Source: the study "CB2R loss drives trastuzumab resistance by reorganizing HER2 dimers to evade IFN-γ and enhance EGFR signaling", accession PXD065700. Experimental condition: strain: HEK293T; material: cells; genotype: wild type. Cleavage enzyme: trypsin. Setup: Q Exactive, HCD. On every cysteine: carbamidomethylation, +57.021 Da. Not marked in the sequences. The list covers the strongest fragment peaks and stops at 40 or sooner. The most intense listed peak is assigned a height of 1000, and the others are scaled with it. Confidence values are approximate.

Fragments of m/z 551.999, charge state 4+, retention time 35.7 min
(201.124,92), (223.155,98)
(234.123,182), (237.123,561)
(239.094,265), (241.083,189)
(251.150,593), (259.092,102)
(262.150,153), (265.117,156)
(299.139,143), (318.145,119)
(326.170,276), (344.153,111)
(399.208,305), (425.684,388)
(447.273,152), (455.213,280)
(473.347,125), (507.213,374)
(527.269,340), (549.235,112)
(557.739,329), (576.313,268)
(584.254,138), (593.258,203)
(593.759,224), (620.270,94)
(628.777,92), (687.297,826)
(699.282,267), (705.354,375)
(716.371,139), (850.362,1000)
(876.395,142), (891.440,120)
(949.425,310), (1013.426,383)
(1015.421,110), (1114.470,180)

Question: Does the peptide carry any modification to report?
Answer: No, none.

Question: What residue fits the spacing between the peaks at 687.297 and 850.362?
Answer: A difference of 163.065 is observed; it matches tyrosine (Y), residue mass 163.063.

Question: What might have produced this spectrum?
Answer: {"IHPVEEEDAATYYCQHSR": 0.99}

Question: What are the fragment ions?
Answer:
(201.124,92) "unassigned", (223.155,98) "a2+"
(234.123,182) "unassigned", (237.123,561) "internal-TY-CO"
(239.094,265) "unassigned", (241.083,189) "internal-EE-H2O"
(251.150,593) "b2+", (259.092,102) "internal-EE"
(262.150,153) "y2+", (265.117,156) "internal-TY"
(299.139,143) "unassigned", (318.145,119) "unassigned"
(326.170,276) "internal-PVE", (344.153,111) "y5++"
(399.208,305) "y3+", (425.684,388) "y6++"
(447.273,152) "b4+", (455.213,280) "internal-PVEE"
(473.347,125) "unassigned", (507.213,374) "y7++"
(527.269,340) "y4+", (549.235,112) "unassigned"
(557.739,329) "y8++", (576.313,268) "b5+"
(584.254,138) "y9-H2O++", (593.258,203) "y9++"
(593.759,224) "y9++ M+1", (620.270,94) "y10-NH3++"
(628.777,92) "y10++", (687.297,826) "y5+"
(699.282,267) "internal-PVEEED", (705.354,375) "b6+"
(716.371,139) "unassigned", (850.362,1000) "y6+"
(876.395,142) "unassigned", (891.440,120) "unassigned"
(949.425,310) "b8+", (1013.426,383) "y7+"
(1015.421,110) "unassigned", (1114.470,180) "y8+"

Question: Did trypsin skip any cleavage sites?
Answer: Missed cleavages: none.

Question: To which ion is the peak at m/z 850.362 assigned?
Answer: Ion: y6+. m/z: 850.362. Corresponds to the last 6 residues (YCQHSR), charge 1+.

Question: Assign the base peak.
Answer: The peak at m/z 850.362 belongs to y6+, i.e. the last 6 residues (YCQHSR), charge 1+.

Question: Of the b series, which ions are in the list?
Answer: b2, b4, b5, b6 and b8.